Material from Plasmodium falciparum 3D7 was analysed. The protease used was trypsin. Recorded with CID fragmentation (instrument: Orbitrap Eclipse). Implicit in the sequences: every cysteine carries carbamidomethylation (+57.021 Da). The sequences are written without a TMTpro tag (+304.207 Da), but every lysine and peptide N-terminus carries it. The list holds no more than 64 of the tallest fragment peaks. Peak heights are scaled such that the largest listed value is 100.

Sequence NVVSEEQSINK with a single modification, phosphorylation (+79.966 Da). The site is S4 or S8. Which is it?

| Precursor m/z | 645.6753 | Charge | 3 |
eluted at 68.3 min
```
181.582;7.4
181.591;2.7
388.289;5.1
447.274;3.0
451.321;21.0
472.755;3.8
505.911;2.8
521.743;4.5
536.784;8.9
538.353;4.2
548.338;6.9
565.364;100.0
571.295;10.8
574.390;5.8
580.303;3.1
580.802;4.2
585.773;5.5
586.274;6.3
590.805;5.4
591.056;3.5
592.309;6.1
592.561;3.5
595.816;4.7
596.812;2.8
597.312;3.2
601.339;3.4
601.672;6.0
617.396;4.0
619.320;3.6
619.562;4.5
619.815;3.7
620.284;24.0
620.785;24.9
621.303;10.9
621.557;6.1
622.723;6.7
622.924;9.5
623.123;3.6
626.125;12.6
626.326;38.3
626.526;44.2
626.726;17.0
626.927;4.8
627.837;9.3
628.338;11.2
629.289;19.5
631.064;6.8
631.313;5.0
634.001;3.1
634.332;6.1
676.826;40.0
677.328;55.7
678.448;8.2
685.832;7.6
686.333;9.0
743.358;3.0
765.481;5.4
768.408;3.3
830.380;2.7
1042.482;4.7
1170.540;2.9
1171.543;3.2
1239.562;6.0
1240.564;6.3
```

Supporting ion data: y(5)++ at 447.274, y(4) at 765.481 and b(6) at 1042.482. Fit: S4, not S8. NVVS[Phospho]EEQSINK, modified at S4.

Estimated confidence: 0.99
Fragment assignments: y(1) = 451.321 | y(2) = 565.364 | y(3) = 678.448 | y(4) = 765.481 | y(5)++ = 447.274 | b(3) = 617.396 | b(6) = 1042.482 | b(7) = 1170.540 | y(2)-NH3 = 548.338 | b(8)-H2O = 1239.562 | b(7) 13C = 1171.543 | b(8)-H2O 13C = 1240.564